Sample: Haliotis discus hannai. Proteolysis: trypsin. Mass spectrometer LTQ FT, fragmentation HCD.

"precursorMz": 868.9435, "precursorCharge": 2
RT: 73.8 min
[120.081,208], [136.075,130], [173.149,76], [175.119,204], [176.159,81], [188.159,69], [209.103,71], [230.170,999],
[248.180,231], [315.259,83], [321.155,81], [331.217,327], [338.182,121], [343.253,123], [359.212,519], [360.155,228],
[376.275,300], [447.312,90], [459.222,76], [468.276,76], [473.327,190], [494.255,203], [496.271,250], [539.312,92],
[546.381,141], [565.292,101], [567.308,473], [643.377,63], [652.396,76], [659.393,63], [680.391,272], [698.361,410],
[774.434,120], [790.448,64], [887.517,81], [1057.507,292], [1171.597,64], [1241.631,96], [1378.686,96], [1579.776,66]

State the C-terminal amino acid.
Arginine (R).

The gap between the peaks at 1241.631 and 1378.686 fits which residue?
The gap comes to 137.055. The residue that fits is histidine (H), residue mass 137.059.

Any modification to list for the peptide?
Yes, the peptide carries a TMT 6/10/11-plex tag on the N-terminus.

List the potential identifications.
[+229.1629]-EHAIPFDVFNYR (confidence 0.90)

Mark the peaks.
175.119 [y1]; 338.182 [y2]; 698.361 [y5]; 1057.507 [y8]; 1241.631 [y10]; 1378.686 [y11]; 359.212 [b1]; 496.271 [b2]; 567.308 [b3]; 680.391 [b4]; 321.155 [y2-NH3]; 331.217 [a1]; 468.276 [a2]; 539.312 [a3]; 652.396 [a4]; 209.103 [int HA]; 360.155 [int PFD]; 459.222 [int PFDV]; 120.081 [imm F]; 136.075 [imm Y]; 230.170 [tag ion]

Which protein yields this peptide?
Hemocyanin type 1 (A0A7R6RYX0), residues 1115 to 1126.

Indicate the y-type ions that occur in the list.
y1, y2, y5, y8, y10 and y11.

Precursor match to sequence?
Calculated m/z: 868.9515; error: -9.2 ppm.